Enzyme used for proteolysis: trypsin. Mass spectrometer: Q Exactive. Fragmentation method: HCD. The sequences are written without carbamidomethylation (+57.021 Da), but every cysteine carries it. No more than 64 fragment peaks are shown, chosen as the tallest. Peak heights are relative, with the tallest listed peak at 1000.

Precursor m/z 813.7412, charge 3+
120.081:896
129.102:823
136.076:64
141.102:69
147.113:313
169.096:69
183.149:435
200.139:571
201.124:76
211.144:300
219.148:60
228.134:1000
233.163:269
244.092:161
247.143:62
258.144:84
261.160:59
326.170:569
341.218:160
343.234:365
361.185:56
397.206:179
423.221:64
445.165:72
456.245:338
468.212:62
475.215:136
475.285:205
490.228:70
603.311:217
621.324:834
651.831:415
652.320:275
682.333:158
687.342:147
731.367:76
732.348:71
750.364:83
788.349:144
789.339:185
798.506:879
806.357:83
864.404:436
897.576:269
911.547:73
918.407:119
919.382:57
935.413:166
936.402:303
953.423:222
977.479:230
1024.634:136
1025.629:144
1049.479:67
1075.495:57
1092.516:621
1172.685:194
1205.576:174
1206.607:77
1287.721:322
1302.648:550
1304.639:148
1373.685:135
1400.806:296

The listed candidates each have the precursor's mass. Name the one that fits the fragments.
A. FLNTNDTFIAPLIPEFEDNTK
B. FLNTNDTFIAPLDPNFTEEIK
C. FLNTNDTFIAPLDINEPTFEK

The answer is C. Matched b and y ions by option: 11 for A, 11 for B and 15 for C.

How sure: confident, 99%
Explained peaks: 228.134 (internal-LN); 120.081 (F immonium); 621.324 (y5); 129.102 (y1-H2O); 1092.516 (y9); 200.139 (internal-LN-CO); 326.170 (internal-PLD); 1302.648 (y11); 864.404 (y7); 183.149 (internal-PL-CO); 651.831 (y11++); 456.245 (internal-LDIN); 147.113 (y1); 936.402 (b8-NH3); 211.144 (internal-PL); 233.163 (a2); 977.479 (y8); 953.423 (b8); 603.311 (y10++); 789.339 (b7-NH3); 397.206 (internal-APLD); 1205.576 (y10); 935.413 (b8-H2O); 244.092 (internal-NE); 682.333 (internal-PLDINE); 687.342 (y12++); 788.349 (b7-H2O); 475.215 (internal-EPTF); 1373.685 (y12); 258.144 (y2-H2O); 750.364 (y6); 806.357 (b7); 445.165 (internal-NTND); 732.348 (y6-H2O); 169.096 (internal-AP); 141.102 (internal-AP-CO); 1049.479 (b9-NH3); 423.221 (y3); 261.160 (b2); 1075.495 (y9-NH3)